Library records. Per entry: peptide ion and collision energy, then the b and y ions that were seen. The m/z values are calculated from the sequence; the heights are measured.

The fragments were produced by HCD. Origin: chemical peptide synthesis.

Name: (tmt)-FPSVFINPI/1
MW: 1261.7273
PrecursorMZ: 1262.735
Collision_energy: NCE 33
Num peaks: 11
229.15 80 y2
343.20 50 y3
377.24 749 b1
474.29 70 b2
561.32 270 b3
660.39 699 b4
807.46 999 b5
886.50 30 y8
920.54 490 b6
1034.59 619 b7
1131.64 30 b8

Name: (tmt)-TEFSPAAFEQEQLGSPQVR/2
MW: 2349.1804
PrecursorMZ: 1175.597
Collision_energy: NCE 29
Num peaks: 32
175.12 230 y1
274.19 40 y2
331.22 230 b1
460.26 559 b2
499.30 330 y4
586.33 80 y5
607.33 529 b3
643.35 250 y6
694.36 999 b4
756.44 120 y7
791.41 30 b5
828.92 40 y15++
862.45 270 b6
884.49 300 y8
933.49 360 b7
1013.54 130 y9
1080.56 220 b8
1141.60 310 y10
1209.60 250 b9
1270.64 220 y11
1337.66 100 b10
1417.71 300 y12
1466.70 200 b11
1488.74 240 y13
1559.78 80 y14
1594.76 130 b12
1656.83 859 y15
1707.84 120 b13
1743.87 380 y16
1764.86 60 b14
1851.90 140 b15
1890.93 220 y17

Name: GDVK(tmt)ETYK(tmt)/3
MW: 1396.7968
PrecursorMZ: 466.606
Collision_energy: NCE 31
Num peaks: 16
173.06 70 b2
270.17 50 y2++
272.12 60 b3
315.19 60 b4++
320.70 20 y3++
376.28 659 y1
379.72 20 b5++
430.24 50 b6++
539.34 999 y2
563.85 440 y5++
613.38 50 y6++
629.38 220 b4
640.39 440 y3
758.42 100 b5
769.43 240 y4
859.47 30 b6

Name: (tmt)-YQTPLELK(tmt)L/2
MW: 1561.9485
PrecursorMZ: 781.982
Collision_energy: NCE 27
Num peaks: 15
393.23 470 b1
471.32 30 y6++
489.36 190 y2
521.29 440 b2
602.44 310 y3
622.34 719 b3
716.43 999 b8++
731.49 80 y4
832.48 70 b5
844.57 30 y5
941.62 709 y6
961.52 200 b6
1042.67 210 y7
1074.60 90 b7
1170.73 240 y8

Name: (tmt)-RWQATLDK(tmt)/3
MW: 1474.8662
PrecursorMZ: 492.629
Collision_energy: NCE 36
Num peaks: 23
193.64 30 b1++
246.15 20 y2++
286.68 30 b2++
302.70 10 y3++
350.71 70 b3++
376.28 370 y1
386.23 40 b4++
386.27 40 b1
436.75 90 b5++
491.30 370 y2
493.29 999 b6++
550.81 320 b7++
572.35 90 b2
604.39 230 y3
700.41 30 b3
705.43 150 y4
771.45 20 b4
776.47 70 y5
872.49 30 b5
904.53 10 y6
985.58 20 b6
1090.61 20 y7
1100.60 50 b7

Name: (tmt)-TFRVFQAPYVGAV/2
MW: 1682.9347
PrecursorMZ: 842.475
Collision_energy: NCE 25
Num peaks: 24
118.09 20 y1
189.12 30 y2
246.14 30 y3
331.22 20 b1
345.21 40 y4
478.29 10 b2
504.80 10 b6++
540.31 60 b7++
588.84 60 b8++
605.33 170 y6
634.39 10 b3
670.37 330 b9++
676.37 70 y7
677.37 10 y12++
719.91 999 b10++
733.46 20 b4
748.42 500 b11++
783.94 959 b12++
804.43 10 y8
880.52 30 b5
1008.58 70 b6
1079.62 180 b7
1339.74 50 b9
1438.80 20 b10

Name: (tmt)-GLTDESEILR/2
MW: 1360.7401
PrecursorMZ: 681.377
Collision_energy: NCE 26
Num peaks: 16
175.12 669 y1
287.19 160 b1
400.28 200 b2
401.29 310 y3
501.32 80 b3
616.35 969 b4
617.36 470 y5
745.39 370 b5
746.40 999 y6
832.42 100 b6
861.43 90 y7
961.47 899 b7
962.48 430 y8
1074.55 519 b8
1075.56 220 y9
1187.64 380 b9

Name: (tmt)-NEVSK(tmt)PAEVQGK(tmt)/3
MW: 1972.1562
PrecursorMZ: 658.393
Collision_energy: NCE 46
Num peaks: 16
344.21 959 b1
376.28 529 y1
433.30 549 y2
473.26 999 b2
508.81 200 b5++
561.36 390 y3
572.32 410 b3
592.86 80 b7++
657.38 290 b8++
659.36 280 b4
660.42 210 y4
789.47 110 y5
799.45 90 b11++
815.48 50 y11++
860.50 180 y6
957.56 629 y7

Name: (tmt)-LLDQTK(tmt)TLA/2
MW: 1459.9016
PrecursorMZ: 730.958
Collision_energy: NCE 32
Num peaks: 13
343.25 480 b1
456.34 270 b2
571.37 869 b3
579.37 360 b6++
629.89 519 b7++
661.44 100 y4
686.43 999 b8++
699.42 150 b4
762.49 120 y5
800.47 70 b5
890.55 529 y6
1005.58 200 y7
1118.66 270 y8

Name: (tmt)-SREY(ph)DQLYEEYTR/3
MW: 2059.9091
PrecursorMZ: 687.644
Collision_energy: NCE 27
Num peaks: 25
175.12 110 y1
237.16 30 b2++
276.17 30 y2
301.68 40 b3++
423.19 30 b4++
430.69 20 y6++
439.23 120 y3
480.70 999 b5++
487.23 10 y7++
544.73 210 b6++
568.27 130 y4
601.28 380 b7++
602.35 20 b3
682.81 170 b8++
697.32 140 y5
747.33 160 b9++
811.85 180 b10++
860.38 150 y6
893.38 40 b11++
943.91 10 b12++
973.46 40 y7
1088.46 10 b6
1101.52 160 y8
1201.55 10 b7
1459.58 10 y10